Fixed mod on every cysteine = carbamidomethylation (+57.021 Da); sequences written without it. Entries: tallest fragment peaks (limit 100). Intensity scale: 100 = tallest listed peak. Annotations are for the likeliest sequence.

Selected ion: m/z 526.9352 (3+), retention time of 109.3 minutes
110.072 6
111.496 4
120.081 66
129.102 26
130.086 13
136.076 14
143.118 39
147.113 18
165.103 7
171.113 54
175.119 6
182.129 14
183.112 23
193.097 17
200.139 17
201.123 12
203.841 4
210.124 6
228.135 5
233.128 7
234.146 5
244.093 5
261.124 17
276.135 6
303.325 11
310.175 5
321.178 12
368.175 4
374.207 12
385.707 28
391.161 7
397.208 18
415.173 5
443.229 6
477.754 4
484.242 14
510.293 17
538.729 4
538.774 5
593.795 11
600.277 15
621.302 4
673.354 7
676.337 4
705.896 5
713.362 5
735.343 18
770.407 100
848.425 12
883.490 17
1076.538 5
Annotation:
y1 +K	147.11
y2 +S	234.15
y3 +S	321.18
y4 +Y	484.24
y5 +H	621.30
y6 +N	735.34
y6²⁺	368.18
y7 +I	848.43
y9 +DL	1076.54
y9²⁺	538.77
y11²⁺ +FQ	676.34
b2 +QV	228.14
y1-H2O	129.10
y1-NH3	130.09
y10-H2O²⁺	593.80
b2-H2O	210.12
b5-H2O	600.28
b6-H2O	713.36
a2	200.14
internal FQD	391.16
internal NHY	415.17
immonium H	110.07
immonium F	120.08
immonium Y	136.08
Possible sequences:
1. QVFQDLINHYSSK (0.99)
Elemental formula: C71H107N19O22; Monoisotopic mass: 1577.7838 Da; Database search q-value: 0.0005; Protein match: Cobyrinic Acid a,c-diamide synthase (NAMH_0315, B9L7Y0); Measured neutral mass: 1577.784 Da; Order not fixed by the main ion series: Q1-V2, F3-Q4, D5-L6

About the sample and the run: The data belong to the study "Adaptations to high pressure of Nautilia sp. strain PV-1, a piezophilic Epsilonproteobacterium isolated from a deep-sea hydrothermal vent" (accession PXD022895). Species sampled: Nautilia sp. PV-1. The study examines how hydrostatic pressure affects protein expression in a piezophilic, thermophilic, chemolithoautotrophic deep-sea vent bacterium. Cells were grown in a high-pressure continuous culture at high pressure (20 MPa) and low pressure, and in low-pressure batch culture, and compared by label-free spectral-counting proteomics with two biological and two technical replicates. Sample conditions: strain: PV-1; material: cells; genome: NZ_CP026530. The digesting enzyme was trypsin. Mass spectrometer used: Q Exactive HF.